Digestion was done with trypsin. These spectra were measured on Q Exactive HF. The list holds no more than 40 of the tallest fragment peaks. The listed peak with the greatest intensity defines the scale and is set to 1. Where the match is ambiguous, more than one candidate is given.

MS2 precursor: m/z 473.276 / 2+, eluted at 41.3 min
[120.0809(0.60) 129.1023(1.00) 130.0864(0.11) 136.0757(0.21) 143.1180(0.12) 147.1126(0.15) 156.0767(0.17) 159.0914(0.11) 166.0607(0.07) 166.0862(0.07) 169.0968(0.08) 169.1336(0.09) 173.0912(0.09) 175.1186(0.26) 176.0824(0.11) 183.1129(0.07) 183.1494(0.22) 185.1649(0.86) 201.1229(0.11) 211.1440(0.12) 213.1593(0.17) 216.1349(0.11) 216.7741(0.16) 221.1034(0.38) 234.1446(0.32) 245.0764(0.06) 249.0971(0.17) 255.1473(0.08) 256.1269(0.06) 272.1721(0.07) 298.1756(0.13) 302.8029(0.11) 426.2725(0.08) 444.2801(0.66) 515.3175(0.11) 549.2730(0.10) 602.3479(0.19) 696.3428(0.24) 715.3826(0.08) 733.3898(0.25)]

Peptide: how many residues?
It has 9 residues.

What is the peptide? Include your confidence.
VIMSAPLSK
Posterior probability: 99%
Close rivals: none found

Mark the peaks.
129.1023 y1-H2O, 130.0864 y1-NH3, 147.1126 y1, 185.1649 a2, 213.1593 b2, 216.1349 y2-H2O, 234.1446 y2, 256.1269 int(SAP), 298.1756 int(PLS), 426.2725 y4-H2O, 444.2801 y4, 515.3175 y5, 602.3479 y6, 715.3826 y7-H2O, 733.3898 y7

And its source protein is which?
60S ribosomal protein L26-1 (Aud_004293, A0A8H3NY48, Aspergillus udagawae), residues 29 to 37; it is shared, with other genes numbering 2.